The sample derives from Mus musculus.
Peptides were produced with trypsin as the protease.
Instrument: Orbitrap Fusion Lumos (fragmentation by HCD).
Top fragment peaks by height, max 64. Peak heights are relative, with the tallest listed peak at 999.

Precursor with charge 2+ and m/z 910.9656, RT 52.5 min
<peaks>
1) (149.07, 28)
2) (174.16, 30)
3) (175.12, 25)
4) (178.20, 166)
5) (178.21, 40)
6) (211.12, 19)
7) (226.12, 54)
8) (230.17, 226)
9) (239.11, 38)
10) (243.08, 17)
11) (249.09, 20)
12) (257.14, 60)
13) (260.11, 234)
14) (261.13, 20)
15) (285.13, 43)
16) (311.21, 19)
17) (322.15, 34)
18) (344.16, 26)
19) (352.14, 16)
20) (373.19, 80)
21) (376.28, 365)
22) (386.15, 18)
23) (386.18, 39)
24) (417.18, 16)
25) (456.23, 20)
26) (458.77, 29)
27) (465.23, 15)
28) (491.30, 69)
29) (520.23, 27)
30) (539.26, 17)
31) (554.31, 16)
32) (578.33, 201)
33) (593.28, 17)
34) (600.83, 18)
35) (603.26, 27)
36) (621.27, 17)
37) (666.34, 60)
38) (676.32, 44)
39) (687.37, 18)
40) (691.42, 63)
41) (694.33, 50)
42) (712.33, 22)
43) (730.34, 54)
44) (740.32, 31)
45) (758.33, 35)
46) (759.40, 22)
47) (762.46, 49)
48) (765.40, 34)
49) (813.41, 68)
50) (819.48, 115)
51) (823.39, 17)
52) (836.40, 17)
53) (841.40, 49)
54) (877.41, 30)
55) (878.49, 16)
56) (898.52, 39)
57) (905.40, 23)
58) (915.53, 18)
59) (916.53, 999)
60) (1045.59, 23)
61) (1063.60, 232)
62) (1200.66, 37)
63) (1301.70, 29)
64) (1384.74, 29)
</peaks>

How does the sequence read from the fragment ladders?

Neutral mass 1819.917 Da (precursor m/z 910.9656, 2+).

Series: y; read from: C-terminus; start: water plus a proton (19.018):
y1 376.28: +357.26 = K(+229.16)
y2 491.30: +115.02 = D
y3 578.33: +87.03 = S
y4 691.42: +113.09 = L/I
y5 762.46: +71.04 = A
y6 819.48: +57.02 = G
y7 916.53: +97.05 = P
y8 1063.60: +147.07 = F
y9 1200.66: +137.06 = H
y10 1301.70: +101.04 = T
The last y ion falls 519.22 short of MH+, which corresponds to a stretch of undetermined residues

b-ion ladder, read starting at the N-terminus, from a single proton (1.007):
b2 260.11: +259.10 = a gap (could be C(+57.02) + V, or M + Q, in either order)
b3 373.19: +113.08 = L/I
b4 520.23: +147.04 = M(+15.99)
b5 621.27: +101.04 = T
b6 758.33: +137.06 = H
b7 905.40: +147.07 = F

So far the sequence reads <gap 259.10>LM[Oxidation]THFPGALSDK[TMT6plex], with masses in place of the unread parts. L stands for leucine or isoleucine, which have the same mass.

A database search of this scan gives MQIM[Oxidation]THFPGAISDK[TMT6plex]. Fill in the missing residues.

The gap of 259.10 is MQ, calculated 259.099.
The peptide's calculated mass is 1819.916 Da.

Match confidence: 0.99
What each peak is: 376.28 (y(1)+) | 491.30 (y(2)+) | 578.33 (y(3)+) | 691.42 (y(4)+) | 762.46 (y(5)+) | 819.48 (y(6)+) | 916.53 (y(7)+) | 458.77 (y(7)++) | 1063.60 (y(8)+) | 1200.66 (y(9)+) | 600.83 (y(9)++) | 1301.70 (y(10)+) | 260.11 (b(2)+) | 373.19 (b(3)+) | 520.23 (b(4)+) | 621.27 (b(5)+) | 758.33 (b(6)+) | 905.40 (b(7)+) | 898.52 (y(7)-H2O+) | 1045.59 (y(8)-H2O+) | 1384.74 (y(11)-CH4SO+) | 243.08 (b(2)-NH3+) | 456.23 (b(4)-CH4SO+) | 603.26 (b(5)-H2O+) | 694.33 (b(6)-CH4SO+) | 740.32 (b(6)-H2O+) | 841.40 (b(7)-CH4SO+) | 593.28 (a(5)+) | 730.34 (a(6)+) | 877.41 (a(7)+) | 211.12 (internal TH-CO) | 226.12 (internal PGA) | 239.11 (internal TH) | 249.09 (internal M[Oxidation]T) | 257.14 (internal HF-CO) | 261.13 (internal IM[Oxidation]) | 285.13 (internal HF) | 386.15 (internal M[Oxidation]TH) | 386.18 (internal THF) | 230.17 (intact tag)